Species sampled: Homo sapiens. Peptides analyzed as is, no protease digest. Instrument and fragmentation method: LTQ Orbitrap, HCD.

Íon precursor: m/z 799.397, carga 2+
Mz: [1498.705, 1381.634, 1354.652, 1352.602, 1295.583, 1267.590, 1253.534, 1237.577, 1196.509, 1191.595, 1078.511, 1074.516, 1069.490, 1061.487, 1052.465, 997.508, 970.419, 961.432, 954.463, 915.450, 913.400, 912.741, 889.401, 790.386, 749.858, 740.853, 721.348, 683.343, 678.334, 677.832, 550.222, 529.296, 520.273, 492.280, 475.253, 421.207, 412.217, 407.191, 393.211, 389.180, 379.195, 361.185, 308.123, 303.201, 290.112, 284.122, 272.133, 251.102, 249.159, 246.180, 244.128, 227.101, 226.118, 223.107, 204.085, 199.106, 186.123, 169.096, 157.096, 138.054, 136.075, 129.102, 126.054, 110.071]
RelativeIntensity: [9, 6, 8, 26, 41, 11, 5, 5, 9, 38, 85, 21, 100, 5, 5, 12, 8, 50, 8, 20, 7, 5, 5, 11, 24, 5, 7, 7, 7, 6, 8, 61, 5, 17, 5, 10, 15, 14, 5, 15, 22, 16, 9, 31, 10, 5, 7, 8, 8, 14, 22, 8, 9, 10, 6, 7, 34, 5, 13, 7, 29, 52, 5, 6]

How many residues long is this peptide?
Its length is 14 residues.

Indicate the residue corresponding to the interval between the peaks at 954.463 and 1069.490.
Gap 115.027: aspartate (D), residue mass 115.027.

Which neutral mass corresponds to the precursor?
That works out to 1596.779 Da: (m/z − 1.00728) × 2.

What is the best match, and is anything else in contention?
VGSYIYDRDPEGKV
Confidence: very strong
Alternative assignments: none

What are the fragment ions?
1069.490 -> b9+; 1078.511 -> y9+; 529.296 -> y5+; 129.102 -> a2+; 1295.583 -> b11+; 1191.595 -> y10+; 186.123 -> int. GK; 303.201 -> y3+; 136.075 -> imm(Y); 1352.602 -> b12+; 749.858 -> y13++; 244.128 -> b3+; 379.195 -> a4+; 915.450 -> y8+; 492.280 -> a5+; 412.217 -> int. PEGK; 389.180 -> b4-H2O+; 246.180 -> y2+; 407.191 -> b4+; 157.096 -> b2+; 1267.590 -> a11+; 790.386 -> parent-H2O++; 290.112 -> int. GSY-H2O; 421.207 -> int. GSYI; 223.107 -> int. SY-CO; 1498.705 -> y13+; 226.118 -> b3-H2O+; 308.123 -> int. GSY; 550.222 -> int. YDRD; 1354.652 -> y11+; 251.102 -> int. SY; 227.101 -> int. PE; 954.463 -> b8+; 199.106 -> int. PE-CO; 721.348 -> y12++; 683.343 -> b6+; 272.133 -> int. DR; 678.334 -> y11++ isotope; 677.832 -> y11++; 520.273 -> b5+; 1052.465 -> b9-NH3+; 740.853 -> b13++; 1061.487 -> y9-NH3+; 284.122 -> int. PEG

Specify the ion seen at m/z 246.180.
m/z 246.180: y2+, the last 2 residues (KV), charge 1+.